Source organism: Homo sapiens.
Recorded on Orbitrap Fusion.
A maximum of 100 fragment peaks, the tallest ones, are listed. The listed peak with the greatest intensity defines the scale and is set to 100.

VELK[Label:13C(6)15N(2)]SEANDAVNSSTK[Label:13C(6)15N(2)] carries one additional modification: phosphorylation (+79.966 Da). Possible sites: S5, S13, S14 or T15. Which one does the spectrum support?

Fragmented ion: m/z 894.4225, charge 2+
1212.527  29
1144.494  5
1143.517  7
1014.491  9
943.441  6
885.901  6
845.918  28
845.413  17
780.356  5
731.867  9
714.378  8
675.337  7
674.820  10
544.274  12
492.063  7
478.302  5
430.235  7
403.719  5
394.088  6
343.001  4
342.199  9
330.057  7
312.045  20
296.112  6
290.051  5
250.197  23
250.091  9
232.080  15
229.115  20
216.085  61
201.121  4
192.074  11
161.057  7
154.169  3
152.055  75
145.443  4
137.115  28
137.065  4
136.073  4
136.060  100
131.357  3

Localization to S5 is in line with y5 at 544.274, y7 at 714.378 and y10 at 1014.491; localization to S13 is not. y5 at 544.274, y7 at 714.378 and y10 at 1014.491: consistent with S5, not with S14. Ion(s) y5 at 544.274, y7 at 714.378 and y10 at 1014.491: match for S5, no match for T15. S5 bears the modification, and the peptide is VELK[Label:13C(6)15N(2)]S[Phospho]EANDAVNSSTK[Label:13C(6)15N(2)].

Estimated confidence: 99%
Marked peaks: 430.235 [y4] | 544.274 [y5] | 714.378 [y7] | 943.441 [y9] | 1014.491 [y10] | 1143.517 [y11] | 780.356 [y14(2+)] | 229.115 [b2] | 342.199 [b3] | 478.302 [b4] | 137.115 [y1-H2O] | 1212.527 [y12-H3PO4] | 674.820 [y13-H3PO4(2+)] | 201.121 [a2] | 845.413 [precursor-H3PO4(2+)] | 885.901 [precursor-NH3(2+)] | 845.918 [precursor-H3PO4(2+) iso1]